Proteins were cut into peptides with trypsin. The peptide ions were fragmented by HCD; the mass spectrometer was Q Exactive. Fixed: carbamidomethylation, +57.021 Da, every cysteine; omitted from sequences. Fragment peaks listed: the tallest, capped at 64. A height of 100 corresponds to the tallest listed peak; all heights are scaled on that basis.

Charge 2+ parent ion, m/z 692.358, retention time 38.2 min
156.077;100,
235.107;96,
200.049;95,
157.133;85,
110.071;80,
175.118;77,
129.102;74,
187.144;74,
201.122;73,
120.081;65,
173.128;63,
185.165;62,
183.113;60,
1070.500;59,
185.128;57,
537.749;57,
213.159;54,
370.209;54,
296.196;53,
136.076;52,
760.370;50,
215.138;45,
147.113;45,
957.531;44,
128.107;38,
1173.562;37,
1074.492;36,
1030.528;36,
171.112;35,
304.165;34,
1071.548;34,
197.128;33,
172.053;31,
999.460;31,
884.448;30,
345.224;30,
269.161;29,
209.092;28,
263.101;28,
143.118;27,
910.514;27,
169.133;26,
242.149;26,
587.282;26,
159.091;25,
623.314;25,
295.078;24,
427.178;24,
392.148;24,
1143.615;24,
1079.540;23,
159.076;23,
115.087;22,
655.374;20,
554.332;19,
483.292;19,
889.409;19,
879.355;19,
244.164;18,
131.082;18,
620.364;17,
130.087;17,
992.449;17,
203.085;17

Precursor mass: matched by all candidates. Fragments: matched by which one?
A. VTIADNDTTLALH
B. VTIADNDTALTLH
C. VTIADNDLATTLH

B (VTIADNDTALTLH). The number of matched b and y ions is 8 for A, 10 for B and 8 for C.

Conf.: 99%
Labelled peaks:
immonium H	110.071
y1	156.077
a2	173.128
b2-18	183.113
b2	201.122
y2	269.161
b3-18	296.196
y3	370.209
y4	483.292
y5	554.332
y6	655.374
y8	884.448
y9	999.460
y10	1070.500